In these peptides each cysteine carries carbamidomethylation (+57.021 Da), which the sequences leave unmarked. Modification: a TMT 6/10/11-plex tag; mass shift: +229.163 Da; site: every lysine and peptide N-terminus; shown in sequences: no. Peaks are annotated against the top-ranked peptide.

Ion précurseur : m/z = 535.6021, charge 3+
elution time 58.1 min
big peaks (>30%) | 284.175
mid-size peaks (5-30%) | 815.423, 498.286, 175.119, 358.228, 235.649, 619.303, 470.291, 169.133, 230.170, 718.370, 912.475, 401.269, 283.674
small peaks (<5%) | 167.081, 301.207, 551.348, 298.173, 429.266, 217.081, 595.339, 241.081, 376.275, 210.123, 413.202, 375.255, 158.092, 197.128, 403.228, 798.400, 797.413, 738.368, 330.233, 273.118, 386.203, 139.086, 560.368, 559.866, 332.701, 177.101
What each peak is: 175.119 is y1; 403.228 is y3; 619.303 is y5; 718.370 is y6; 815.423 is y7; 912.475 is y8; 301.207 is b1; 358.228 is b2; 429.266 is b3; 158.092 is y1-NH3; 273.118 is y2-NH3; 386.203 is y3-NH3; 797.413 is y7-H2O; 798.400 is y7-NH3; 498.286 is b4-H3PO4; 595.339 is b5-H3PO4; 330.233 is a2; 401.269 is a3; 413.202 is int(PVSE); 230.170 is tag ion
Proposed peptides: {"AGAS(ph)PPPVSELDR": "99%"}
Mods: phosphorylation on S4
Formula: C63[13C]4H111N17[15N]O25P
Calculated mass: 1603.7810 Da
Precursor mass error: +2.2 ppm
Bond coverage: 9 of 12
Organism: Homo sapiens
Order not fixed by the main ion series: S4-P5, S9-E10, L11-D12

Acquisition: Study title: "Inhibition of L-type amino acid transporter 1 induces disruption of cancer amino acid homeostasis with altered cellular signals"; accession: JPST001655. The biological source of the sample is Homo sapiens. Recorded for this sample: material: biliary tract cancer cells; strain: KKU-100; time: 30 min; extract: Fe(III)-IMAC phosphopeptide enrichment. Enzyme used for proteolysis: trypsin. Source instrument: Q Exactive.